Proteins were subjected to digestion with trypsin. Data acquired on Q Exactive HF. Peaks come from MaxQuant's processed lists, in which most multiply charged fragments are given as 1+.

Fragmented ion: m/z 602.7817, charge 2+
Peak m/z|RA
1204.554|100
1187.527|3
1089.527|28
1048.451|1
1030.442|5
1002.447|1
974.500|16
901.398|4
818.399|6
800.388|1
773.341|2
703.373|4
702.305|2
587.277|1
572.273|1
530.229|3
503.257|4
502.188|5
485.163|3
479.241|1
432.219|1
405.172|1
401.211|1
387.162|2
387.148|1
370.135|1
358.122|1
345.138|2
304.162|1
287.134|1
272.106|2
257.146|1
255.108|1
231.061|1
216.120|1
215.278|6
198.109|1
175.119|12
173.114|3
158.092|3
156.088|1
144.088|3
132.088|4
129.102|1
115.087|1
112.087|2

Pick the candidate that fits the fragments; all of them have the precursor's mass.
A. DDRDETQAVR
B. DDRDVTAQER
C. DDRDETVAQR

B, peptide DDRDVTAQER. Looking at matched b and y ions, we get 9 for A, 15 for B and 9 for C.

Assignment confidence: almost certain
Annotated peaks:
112.09,R-NH3 immonium
158.09,y1-NH3
175.12,y1
231.06,b2
287.13,y2-NH3
304.16,y2
370.14,b3-NH3
387.16,b3
432.22,y3
479.24,y8-NH3++
485.16,b4-NH3
502.19,b4
503.26,y4
587.28,y5-NH3
702.31,b6
703.37,y6
773.34,b7
800.39,y7-H2O
818.40,y7
901.40,b8
974.50,y8
1002.45,a9
1030.44,b9
1089.53,y9
1204.55,p